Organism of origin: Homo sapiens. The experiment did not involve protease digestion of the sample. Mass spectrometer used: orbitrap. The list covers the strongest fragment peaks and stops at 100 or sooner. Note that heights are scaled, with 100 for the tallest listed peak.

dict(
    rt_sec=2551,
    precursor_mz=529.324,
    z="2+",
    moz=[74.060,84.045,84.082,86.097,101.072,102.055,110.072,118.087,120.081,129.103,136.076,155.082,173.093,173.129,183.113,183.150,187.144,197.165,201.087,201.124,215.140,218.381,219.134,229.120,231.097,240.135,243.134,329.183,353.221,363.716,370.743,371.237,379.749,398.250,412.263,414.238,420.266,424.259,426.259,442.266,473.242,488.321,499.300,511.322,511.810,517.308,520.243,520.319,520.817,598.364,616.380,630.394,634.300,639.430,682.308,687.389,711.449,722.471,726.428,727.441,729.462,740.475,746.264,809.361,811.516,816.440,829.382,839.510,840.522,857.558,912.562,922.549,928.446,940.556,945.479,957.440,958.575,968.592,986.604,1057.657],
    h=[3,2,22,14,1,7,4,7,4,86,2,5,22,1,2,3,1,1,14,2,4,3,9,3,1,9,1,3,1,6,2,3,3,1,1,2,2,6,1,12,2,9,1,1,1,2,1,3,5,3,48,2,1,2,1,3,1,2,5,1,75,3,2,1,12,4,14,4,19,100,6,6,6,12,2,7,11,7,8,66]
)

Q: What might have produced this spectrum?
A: AEKLQRITV, probability 0.99

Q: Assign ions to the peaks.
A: 74.060: imm T, 84.045: imm E-H2O, 84.082: imm K-NH3, 86.097: imm L/I, 101.072: imm Q, 102.055: imm E, 118.087: y1, 173.093: a2, 187.144: internal-IT-CO, 201.087: b2, 201.124: y2-H2O, 215.140: internal-IT, 219.134: y2, 329.183: b3, 363.716: b6^2+, 398.250: internal-LQR, 424.259: b4-H2O, 442.266: b4, 488.321: y4, 499.300: internal-QRIT, 520.319: precursor-H2O^2+, 598.364: y5-H2O, 616.380: y5, 711.449: y6-H2O, 726.428: b6, 729.462: y6, 811.516: a7, 839.510: b7, 857.558: y7, 912.562: a8, 922.549: b8-H2O, 940.556: b8, 968.592: y8-H2O, 986.604: y8